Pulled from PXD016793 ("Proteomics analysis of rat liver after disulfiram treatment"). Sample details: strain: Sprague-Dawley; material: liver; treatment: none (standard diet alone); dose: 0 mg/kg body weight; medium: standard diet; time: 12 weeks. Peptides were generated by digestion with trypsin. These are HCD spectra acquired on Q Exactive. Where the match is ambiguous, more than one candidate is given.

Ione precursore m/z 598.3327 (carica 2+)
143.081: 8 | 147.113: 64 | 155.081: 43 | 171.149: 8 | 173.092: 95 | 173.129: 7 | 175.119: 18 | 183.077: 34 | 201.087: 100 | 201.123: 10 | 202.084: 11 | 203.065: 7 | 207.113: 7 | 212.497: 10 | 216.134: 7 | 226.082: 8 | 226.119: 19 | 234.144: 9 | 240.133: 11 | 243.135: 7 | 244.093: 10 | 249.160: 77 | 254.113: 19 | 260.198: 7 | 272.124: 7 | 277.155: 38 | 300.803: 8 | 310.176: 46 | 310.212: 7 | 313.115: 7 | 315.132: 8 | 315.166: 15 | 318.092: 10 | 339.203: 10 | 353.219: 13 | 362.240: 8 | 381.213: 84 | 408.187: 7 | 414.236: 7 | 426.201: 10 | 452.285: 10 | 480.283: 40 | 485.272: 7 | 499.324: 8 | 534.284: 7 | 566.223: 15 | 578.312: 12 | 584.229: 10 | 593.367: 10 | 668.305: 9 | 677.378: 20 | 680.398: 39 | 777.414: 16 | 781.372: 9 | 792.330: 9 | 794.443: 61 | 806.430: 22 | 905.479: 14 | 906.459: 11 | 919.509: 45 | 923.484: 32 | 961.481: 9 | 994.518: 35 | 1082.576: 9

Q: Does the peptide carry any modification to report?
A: No, there is none to report.

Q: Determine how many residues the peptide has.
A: Peptide length = 10 residues.

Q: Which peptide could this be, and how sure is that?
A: {"LYLEVTDSKK": "very strong, 98%"}

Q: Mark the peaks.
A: 249.160: a2 | 147.113: y1 | 919.509: y8 | 277.155: b2 | 806.430: y7 | 677.378: y6 | 578.312: y5 | 1082.576: y9 | 362.240: y3

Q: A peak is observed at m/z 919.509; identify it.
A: m/z 919.509 is identified as y8, representing the last 8 residues (LEVTDSKK), charge 1+.

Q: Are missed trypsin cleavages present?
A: 1, C-terminal to K9.

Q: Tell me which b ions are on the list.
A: b2.

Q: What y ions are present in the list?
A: y1, y3, y5, y6, y7, y8 and y9.